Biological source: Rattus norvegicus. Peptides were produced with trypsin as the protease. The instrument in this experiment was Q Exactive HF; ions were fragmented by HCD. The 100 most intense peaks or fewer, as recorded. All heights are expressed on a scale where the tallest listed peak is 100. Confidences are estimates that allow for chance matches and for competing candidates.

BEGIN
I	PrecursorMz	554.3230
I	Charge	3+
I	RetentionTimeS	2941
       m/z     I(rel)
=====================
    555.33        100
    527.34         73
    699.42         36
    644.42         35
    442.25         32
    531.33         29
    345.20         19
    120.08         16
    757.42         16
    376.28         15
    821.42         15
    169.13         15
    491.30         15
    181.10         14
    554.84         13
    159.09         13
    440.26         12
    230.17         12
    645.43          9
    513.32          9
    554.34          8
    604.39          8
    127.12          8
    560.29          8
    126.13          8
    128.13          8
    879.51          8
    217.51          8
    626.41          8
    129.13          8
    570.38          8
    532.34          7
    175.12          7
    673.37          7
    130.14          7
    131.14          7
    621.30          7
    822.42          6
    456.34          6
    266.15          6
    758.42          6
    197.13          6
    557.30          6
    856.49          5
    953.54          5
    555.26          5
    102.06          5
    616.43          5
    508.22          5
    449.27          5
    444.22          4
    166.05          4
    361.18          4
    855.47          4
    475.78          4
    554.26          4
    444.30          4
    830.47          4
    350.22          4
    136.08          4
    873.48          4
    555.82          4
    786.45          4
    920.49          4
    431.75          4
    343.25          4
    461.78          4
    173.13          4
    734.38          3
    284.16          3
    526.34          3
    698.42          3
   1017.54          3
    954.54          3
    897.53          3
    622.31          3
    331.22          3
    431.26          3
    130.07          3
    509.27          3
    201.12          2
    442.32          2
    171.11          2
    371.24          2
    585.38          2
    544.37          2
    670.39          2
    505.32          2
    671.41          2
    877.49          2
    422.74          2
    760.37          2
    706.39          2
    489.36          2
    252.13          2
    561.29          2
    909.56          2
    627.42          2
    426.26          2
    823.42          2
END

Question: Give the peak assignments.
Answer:
immonium E	102.06
reporter ion	126.13
reporter ion	127.12
reporter ion	128.13
reporter ion	129.13
reporter ion	130.14
reporter ion	131.14
y1	175.12
y3^2+	181.10
intact tag	230.17
internal PVS-18	266.15
internal PVS	284.16
b1	331.22
y3	361.18
b2	444.30
y4	508.22
y9^2+	509.27
b3-18	513.32
b3	531.33
b3 isotope	532.34
y10-17^2+	557.30
y5	621.30
y5 isotope	622.31
b4-18	626.41
b4-18 isotope	627.42
b4	644.42
b4 isotope	645.43
y6-64	670.39
y7-64	757.42
y7-64 isotope	758.42
y7	821.42
y7 isotope	822.42
y7 2nd isotope	823.42
y8-64	856.49
b7-18	909.56
y8	920.49
y9-64	953.54
y9-64 isotope	954.54
y9	1017.54

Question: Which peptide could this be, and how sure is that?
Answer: (+229.16)-TLSIPVSLLM(+15.99)GER (prob. 99%)

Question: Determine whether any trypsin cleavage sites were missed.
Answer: None present.

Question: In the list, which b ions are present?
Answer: b1, b2, b3 and b4.

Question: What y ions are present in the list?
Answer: y1, y3, y4, y5, y7, y8 and y9.